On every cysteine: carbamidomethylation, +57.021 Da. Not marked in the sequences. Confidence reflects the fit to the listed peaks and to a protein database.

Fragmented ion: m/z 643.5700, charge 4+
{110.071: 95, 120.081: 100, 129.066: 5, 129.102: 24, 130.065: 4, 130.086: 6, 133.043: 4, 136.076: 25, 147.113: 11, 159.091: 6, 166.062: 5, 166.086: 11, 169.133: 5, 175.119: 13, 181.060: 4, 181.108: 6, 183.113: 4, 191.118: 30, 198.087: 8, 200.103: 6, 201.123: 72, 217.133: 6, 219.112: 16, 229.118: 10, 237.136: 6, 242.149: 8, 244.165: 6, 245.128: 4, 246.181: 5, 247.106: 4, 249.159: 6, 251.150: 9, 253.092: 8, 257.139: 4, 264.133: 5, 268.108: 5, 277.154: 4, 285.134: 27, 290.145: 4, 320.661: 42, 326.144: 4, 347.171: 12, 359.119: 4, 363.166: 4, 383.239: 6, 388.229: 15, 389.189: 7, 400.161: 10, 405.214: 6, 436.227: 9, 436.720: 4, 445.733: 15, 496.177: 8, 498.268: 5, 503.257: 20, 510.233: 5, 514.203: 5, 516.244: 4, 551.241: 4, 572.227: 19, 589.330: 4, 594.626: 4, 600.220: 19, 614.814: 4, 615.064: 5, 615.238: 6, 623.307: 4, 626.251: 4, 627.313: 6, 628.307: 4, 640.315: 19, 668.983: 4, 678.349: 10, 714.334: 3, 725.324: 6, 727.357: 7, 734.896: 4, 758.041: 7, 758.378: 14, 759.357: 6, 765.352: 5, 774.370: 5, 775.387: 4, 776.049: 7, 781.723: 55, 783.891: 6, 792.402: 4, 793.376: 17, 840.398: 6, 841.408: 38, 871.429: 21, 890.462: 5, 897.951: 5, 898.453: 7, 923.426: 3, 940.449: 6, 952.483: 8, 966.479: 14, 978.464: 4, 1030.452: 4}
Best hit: DIACDRWSVLPRPDLHHDVNR (confidence 0.99)
Modifications: only the fixed ones
Mass error: -2.0 ppm
Protein match: Attractin (ATRN, O75882)
Species: Homo sapiens
Observed mass: 2570.251 Da
Matched peaks: 175.119 y1, 388.229 y3, 503.257 y4, 640.315 y5, 320.661 y5^2, 389.189 y6^2, 890.462 y7, 445.733 y7^2, 678.349 y11^2, 734.896 y12^2, 758.041 y18^3, 781.723 y19^3, 614.814 y20^4, 229.118 b2, 783.891 b13^2, 841.408 b14^2, 897.951 b15^2, 966.479 b16^2, 759.357 y6-H2O, 775.387 b13-NH3^2, 201.123 a2, 251.150 internal LH, 253.092 internal HD, 110.071 H immonium, 133.043 C(cam) immonium, 159.091 W immonium, 615.064 y20^4 isotope, 758.378 y18^3 isotope, 898.453 b15^2 isotope

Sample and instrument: In terms of species, the sample is from Homo sapiens. The sample: material: urine; clinical group: healthy; extract: protein fraction (ultrafiltration retentate, digested); fraction: fraction 7-9; method: LC-MS/MS, Q Exactive. Fragmentation by HCD.